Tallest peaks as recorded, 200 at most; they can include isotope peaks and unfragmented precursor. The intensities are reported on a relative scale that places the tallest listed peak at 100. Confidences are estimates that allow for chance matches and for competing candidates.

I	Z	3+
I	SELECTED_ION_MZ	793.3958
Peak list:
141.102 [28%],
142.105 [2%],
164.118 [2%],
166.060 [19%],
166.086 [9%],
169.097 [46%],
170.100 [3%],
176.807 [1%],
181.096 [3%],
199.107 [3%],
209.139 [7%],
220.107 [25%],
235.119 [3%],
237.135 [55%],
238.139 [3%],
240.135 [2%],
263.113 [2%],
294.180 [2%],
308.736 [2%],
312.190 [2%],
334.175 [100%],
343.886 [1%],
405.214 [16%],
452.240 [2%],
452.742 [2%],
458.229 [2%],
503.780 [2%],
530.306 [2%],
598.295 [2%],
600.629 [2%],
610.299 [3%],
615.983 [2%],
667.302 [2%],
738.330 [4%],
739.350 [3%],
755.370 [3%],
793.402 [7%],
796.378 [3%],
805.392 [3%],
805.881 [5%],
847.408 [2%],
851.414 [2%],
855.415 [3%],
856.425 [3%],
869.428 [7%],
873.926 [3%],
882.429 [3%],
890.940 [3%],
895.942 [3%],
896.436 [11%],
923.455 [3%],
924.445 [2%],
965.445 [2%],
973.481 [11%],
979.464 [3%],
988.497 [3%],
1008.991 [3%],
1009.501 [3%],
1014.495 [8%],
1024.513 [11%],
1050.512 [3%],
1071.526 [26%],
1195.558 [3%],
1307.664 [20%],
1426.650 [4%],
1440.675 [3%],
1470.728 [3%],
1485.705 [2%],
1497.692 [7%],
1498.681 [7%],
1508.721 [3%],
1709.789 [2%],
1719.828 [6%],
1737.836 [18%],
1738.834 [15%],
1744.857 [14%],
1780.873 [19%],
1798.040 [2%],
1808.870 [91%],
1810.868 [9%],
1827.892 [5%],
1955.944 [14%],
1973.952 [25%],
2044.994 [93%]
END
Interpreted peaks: 166.086 is y1; 334.175 is y3; 405.214 is y4; 237.135 is b2; 1050.512 is b11; 1307.664 is b13; 1744.857 is b17; 923.455 is b18^2+; 1973.952 is b19; 2044.994 is b20; 1440.675 is y13-17; 530.306 is b5-18; 452.240 is b10-18^2+; 1827.892 is b18-18; 1955.944 is b19-18; 1014.495 is b20-17^2+; 209.139 is a2; 141.102 is internal AP-28; 169.097 is internal AP; 181.096 is internal PT-18; 199.107 is internal PT; 235.119 is internal HP; 240.135 is internal APA; 294.180 is internal PTL-18; 312.190 is internal PTL; 667.302 is internal PPENTQ; 142.105 is internal AP-28 iso1; 170.100 is internal AP iso1; 238.139 is b2 iso1; 452.742 is b10-18^2+ iso1
Putative peptide: VHPTLGSGTAETRPPENTQAPAF (90%)
Mods: none; Elemental formula: C103H160N30O35; Mass error: -0.3 ppm; Matched intensity: 55%; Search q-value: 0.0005; From protein: Serine/threonine-protein kinase/endoribonuclease IRE2 (ERN2, Q76MJ5); Neutral mass: 2377.166 Da

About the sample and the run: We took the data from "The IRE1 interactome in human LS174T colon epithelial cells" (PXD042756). The analysed material came from Homo sapiens. Conditions of this sample: strain: LS174T; material: colon epithelial cell line. Digested with trypsin. Analysis was carried out on Q Exactive. Fragment m/z values are singly charged equivalents where a charge could be assigned, and as recorded otherwise.